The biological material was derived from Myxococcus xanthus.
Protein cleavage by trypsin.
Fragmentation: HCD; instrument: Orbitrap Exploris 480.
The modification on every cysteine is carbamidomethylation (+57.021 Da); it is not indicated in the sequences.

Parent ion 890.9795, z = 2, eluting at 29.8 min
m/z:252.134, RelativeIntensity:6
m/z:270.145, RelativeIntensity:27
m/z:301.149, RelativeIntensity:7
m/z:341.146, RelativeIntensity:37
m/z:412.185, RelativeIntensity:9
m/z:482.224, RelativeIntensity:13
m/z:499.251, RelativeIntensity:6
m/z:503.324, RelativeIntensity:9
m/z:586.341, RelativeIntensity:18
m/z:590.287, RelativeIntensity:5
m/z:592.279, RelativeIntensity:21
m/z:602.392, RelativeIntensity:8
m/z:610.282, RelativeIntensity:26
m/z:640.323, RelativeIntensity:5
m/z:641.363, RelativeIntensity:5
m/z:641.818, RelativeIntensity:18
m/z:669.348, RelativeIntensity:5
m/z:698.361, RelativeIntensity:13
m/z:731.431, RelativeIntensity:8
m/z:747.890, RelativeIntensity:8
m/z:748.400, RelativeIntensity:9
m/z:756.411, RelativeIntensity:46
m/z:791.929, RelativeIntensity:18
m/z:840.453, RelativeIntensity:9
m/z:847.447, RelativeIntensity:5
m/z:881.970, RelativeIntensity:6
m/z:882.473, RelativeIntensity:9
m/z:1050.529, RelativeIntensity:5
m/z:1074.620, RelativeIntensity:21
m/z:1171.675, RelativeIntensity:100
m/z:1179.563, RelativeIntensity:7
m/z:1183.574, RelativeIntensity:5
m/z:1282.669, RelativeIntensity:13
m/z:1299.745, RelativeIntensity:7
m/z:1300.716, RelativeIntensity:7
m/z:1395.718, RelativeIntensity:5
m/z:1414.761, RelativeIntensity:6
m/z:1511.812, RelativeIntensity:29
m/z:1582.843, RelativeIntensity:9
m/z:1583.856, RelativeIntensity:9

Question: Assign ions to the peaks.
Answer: 252.134: b_3-H2O | 270.145: b_3 | 341.146: internal PDQ | 412.185: internal APDQ | 482.224: b_5 | 503.324: y_5 | 586.341: y_11^2+ | 592.279: b_6-H2O | 602.392: y_6 | 610.282: b_6 | 641.363: y_12-H2O^2+ | 731.431: y_7 | 747.890: y_14-NH3^2+ | 756.411: y_14^2+ | 791.929: y_15^2+ | 840.453: y_16^2+ | 881.970: prec-H2O^2+ | 882.473: prec-NH3^2+ | 1050.529: b_10 | 1074.620: y_10 | 1171.675: y_11 | 1179.563: b_11 | 1299.745: y_12 | 1414.761: y_13 | 1511.812: y_14 | 1582.843: y_15 | 1583.856: y_15 13C

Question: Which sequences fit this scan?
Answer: TPAPDQPPFVEVGSIVK (very strong)